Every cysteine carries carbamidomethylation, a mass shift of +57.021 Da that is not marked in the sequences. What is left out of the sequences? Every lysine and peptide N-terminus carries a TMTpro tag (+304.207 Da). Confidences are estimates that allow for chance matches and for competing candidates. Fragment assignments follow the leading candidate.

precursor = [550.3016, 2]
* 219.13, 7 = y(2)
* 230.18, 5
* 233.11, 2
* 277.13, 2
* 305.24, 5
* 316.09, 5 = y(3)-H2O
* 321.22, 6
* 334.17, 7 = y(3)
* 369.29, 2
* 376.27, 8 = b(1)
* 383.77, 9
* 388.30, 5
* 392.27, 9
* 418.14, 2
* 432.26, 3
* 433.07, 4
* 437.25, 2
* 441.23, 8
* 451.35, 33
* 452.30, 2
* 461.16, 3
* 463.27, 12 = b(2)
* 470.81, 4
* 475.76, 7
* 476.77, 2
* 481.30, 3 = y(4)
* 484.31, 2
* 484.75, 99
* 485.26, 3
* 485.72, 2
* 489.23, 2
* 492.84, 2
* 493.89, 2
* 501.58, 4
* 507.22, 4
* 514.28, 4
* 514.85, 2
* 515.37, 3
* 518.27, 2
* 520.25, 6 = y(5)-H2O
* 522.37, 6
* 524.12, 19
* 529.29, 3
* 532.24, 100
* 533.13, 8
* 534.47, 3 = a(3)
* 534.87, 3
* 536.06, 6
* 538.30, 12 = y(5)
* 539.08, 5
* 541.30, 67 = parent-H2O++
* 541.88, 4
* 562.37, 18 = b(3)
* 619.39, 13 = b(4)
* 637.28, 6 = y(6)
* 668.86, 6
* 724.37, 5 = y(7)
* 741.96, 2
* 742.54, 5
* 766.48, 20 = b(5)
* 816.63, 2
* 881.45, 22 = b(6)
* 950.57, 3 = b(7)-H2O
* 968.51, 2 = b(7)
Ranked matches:
  ASVGFDSL: very strong, 99%
Modified residues: only the fixed ones
Chemical formula: C43[13C]7H79N9[15N]2O16
Precursor mass error: +0.4 ppm
Explained intensity: 35%
Cleavages seen: 7 of 7
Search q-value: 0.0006
Protein match: Aspartokinase (KY5_4287, A0A291QCX7)
Taxon: Streptomyces formicae

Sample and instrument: Sample source (organism): Streptomyces formicae. Sample conditions: material: whole-cell biomass; medium: SFM agar; time: 5 days growth. Proteolysis was carried out with trypsin. Instrument used: Orbitrap Eclipse. Fragmentation used: CID. The fragment scans are low resolution (about ±0.5 m/z).